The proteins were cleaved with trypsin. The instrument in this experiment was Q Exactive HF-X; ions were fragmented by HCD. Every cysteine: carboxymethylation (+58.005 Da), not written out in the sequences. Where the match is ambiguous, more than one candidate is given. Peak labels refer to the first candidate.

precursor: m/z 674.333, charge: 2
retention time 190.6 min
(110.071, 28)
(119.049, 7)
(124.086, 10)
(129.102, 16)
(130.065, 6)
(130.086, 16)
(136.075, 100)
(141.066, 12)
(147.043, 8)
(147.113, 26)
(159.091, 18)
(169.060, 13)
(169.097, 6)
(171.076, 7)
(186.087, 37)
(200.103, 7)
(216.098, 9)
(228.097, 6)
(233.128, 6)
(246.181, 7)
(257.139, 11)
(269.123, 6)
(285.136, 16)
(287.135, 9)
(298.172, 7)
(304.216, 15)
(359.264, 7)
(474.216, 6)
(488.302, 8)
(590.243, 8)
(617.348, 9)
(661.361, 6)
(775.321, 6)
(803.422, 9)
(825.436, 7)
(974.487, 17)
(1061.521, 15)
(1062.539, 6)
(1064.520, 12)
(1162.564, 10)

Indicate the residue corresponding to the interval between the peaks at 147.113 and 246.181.
The observed gap, 99.068, agrees with the residue mass of valine (V), 99.068.

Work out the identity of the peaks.
147.113,y1
246.181,y2
359.264,y3
488.302,y4
617.348,y5
803.422,y6
974.487,y8
1061.521,y9
1162.564,y10
186.087,b2
287.135,b3
129.102,y1-H2O
130.086,y1-NH3
169.060,b2-NH3
269.123,b3-H2O
159.091,imm(W)

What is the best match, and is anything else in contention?
ANTSGNWEELVK (confident)

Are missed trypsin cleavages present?
Count: 0.